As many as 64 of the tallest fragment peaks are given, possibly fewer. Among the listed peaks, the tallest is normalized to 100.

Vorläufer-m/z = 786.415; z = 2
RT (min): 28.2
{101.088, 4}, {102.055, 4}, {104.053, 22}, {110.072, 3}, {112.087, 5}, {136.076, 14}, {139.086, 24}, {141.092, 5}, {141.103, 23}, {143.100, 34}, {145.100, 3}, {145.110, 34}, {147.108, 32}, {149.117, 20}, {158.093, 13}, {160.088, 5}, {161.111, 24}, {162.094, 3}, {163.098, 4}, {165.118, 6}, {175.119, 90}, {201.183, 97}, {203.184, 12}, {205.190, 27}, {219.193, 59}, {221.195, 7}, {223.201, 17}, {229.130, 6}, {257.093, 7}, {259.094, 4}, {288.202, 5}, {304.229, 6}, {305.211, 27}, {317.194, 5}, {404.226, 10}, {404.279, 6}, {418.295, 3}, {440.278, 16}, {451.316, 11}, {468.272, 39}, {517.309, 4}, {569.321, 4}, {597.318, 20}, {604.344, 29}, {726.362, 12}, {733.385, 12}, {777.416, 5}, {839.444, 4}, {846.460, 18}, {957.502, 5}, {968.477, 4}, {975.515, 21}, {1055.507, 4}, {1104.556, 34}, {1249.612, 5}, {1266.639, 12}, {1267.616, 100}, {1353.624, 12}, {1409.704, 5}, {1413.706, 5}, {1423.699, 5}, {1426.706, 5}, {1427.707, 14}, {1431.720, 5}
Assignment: (itraq8)-YEELESLSAAR (99%)
Molecular formula: C61[13C]7H110N17[15N]O24
Bonds covered: 9 of 10
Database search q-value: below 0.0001
Observed mass: 1570.815 Da
Residues whose order the peaks leave open: none
Matched peaks:
* 175.119 = y1
* 317.194 = y3
* 404.226 = y4
* 517.309 = y5
* 604.344 = y6
* 733.385 = y7
* 846.460 = y8
* 975.515 = y9
* 1104.556 = y10
* 468.272 = b1
* 597.318 = b2
* 726.362 = b3
* 839.444 = b4
* 968.477 = b5
* 1055.507 = b6
* 158.093 = y1-NH3
* 229.130 = y2-NH3
* 957.502 = y9-H2O
* 440.278 = a1
* 569.321 = a2
* 777.416 = precursor-H2O^2
* 102.055 = imm(E)
* 112.087 = imm(R-NH3)
* 136.076 = imm(Y)
* 305.211 = tag ion

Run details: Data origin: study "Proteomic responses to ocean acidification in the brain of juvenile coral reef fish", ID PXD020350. The sample originates from Acanthochromis polyacanthus. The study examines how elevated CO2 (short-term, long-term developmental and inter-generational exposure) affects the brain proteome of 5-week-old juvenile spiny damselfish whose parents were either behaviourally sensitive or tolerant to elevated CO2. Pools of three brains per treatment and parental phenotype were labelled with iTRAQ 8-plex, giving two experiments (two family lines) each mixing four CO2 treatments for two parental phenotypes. Protein digestion was performed with trypsin. What were the spectra measured on? Q Exactive HF.